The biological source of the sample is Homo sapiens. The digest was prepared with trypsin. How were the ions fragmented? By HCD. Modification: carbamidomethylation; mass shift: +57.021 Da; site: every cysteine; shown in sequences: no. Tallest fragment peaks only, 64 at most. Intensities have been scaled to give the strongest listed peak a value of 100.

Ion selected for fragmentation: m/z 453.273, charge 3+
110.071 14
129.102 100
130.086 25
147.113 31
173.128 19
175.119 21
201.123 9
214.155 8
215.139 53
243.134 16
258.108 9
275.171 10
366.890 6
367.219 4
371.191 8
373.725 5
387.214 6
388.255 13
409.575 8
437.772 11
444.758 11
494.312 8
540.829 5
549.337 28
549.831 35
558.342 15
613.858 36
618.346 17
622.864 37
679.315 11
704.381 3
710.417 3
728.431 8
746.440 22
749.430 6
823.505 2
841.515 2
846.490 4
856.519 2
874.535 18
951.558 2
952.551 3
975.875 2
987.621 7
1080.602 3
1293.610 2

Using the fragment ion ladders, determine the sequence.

Precursor: m/z 453.273; charge: 3+; neutral mass: 1356.797 Da.

y ions in order from the C-terminus, measured from water plus a proton (19.018):
y1 147.113: +128.095 = K
y ion 275.171: +128.058 = possibly Q, or A + G
y ion 388.255: +113.084 = L/I
y ion 618.346: +230.091 = possibly E + T, or M + V
y ion 746.440: +128.094 = K
y ion 874.535: +128.095 = K
y ion 987.621: +113.086 = L/I
Step from the last y ion to MH+: 370.18 = an unresolved gap

With a proton (1.007) as the starting point, the b ladder from the N-terminus reads:
b2 243.134: +242.127 = possibly E + L/I, or K + N
b3 371.191: +128.057 = Q
b ion 841.515: +470.324 = an unresolved gap

b 841.515 plus y 618.346 differs from the neutral mass plus two protons by 101.05 = T
b 841.515 plus y 388.255 differs from the neutral mass plus two protons by 129.04 = E

These singly charged ions give only part of the sequence: <242.127>QLKKTEL<128.058>K. Read L as L or I.

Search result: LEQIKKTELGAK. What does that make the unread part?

- LE: calculated 242.127, observed 242.127
- GA: calculated 128.059, observed 128.058
Calculated mass 1356.798 Da; observed 1356.797 Da.

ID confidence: 0.99
Ion assignments:
ion	m/z
y1-H2O	129.102
y1-NH3	130.086
y1	147.113
y2-NH3	201.123
a2	215.139
b2	243.134
internal-EQ	258.108
y3	275.171
b3	371.191
y7++	373.725
y4	388.255
y8++	437.772
y9++	494.312
y10-H2O++	549.337
y10-NH3++	549.831
y10++	558.342
y11-H2O++	613.858
y6	618.346
y11++	622.864
y7-H2O	728.431
y7	746.440
b7-H2O	823.505
b7	841.515
y8-H2O	856.519
y8	874.535
b8-H2O	952.551
y9	987.621